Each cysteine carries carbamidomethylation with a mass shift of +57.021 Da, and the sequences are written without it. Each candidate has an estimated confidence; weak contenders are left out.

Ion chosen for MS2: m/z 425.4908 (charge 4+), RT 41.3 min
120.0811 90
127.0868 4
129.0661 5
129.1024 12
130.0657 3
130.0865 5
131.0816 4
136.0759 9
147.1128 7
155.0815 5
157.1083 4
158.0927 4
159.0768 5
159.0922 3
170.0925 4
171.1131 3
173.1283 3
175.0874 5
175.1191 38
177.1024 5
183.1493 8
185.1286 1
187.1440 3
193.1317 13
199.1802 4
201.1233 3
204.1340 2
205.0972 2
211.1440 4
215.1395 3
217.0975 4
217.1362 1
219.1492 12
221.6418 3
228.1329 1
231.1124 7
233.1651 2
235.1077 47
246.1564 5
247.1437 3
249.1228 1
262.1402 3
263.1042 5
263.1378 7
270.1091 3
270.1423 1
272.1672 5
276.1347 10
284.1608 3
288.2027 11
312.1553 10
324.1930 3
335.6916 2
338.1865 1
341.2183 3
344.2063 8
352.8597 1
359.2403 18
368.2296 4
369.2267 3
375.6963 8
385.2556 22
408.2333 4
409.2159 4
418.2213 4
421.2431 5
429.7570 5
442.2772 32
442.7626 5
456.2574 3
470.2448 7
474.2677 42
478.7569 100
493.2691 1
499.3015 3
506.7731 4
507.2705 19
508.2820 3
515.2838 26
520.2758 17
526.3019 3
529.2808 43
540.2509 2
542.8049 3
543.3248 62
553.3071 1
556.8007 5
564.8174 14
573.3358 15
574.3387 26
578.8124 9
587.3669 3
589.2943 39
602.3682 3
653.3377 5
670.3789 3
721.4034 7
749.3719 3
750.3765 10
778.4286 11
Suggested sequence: RFNLRPGDTVTGPIR
Posterior probability: 99%
Other possibilities: none close
Modified residues: none | Precursor error: +0.9 ppm | Cleavages seen: 10 of 14 | Protein: Transcription termination factor Rho (rho, Q1D0P8) | Position in protein: 91-105 | Species: Myxococcus xanthus | Neutral mass: 1697.934 Da | Order not shown by the fragments: R1-N3, L4-R5, P6-G7
Peaks accounted for:
- 120.0811: imm. F
- 127.0868: int PG-CO
- 131.0816: int TG-CO
- 155.0815: int PG
- 157.1083: y1-H2O
- 158.0927: y1-NH3
- 159.0768: int TG
- 173.1283: int TV-CO
- 175.1191: y1
- 183.1493: int PI-CO
- 193.1317: y3++
- 201.1233: int TV
- 211.1440: int PI
- 221.6418: y4++
- 228.1329: int NL
- 270.1091: int PGD
- 272.1672: y5++
- 288.2027: y2
- 335.6916: b5-NH3++
- 344.2063: b5++
- 368.2296: y3-NH3
- 385.2556: y3
- 418.2213: b3
- 421.2431: b7++
- 442.2772: y4
- 470.2448: b8-NH3++
- 478.7569: b8++
- 506.7731: y10++
- 520.2758: b9-H2O++
- 526.3019: y5-NH3
- 529.2808: b9++
- 543.3248: y5
- 578.8124: b10++
- 670.3789: b5-NH3
Likely also present: AGFVDIAR, charge 2, m/z 424.74; its peaks: b2 129.0661, y2 246.1564, b3 276.1347, y3 359.2403, y4 474.2677, y5 573.3358

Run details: Taxonomy: Myxococcus xanthus DK 1622. Sample conditions: strain: DK1622 derivative. Cleavage enzyme: trypsin. The instrument used was Q Exactive.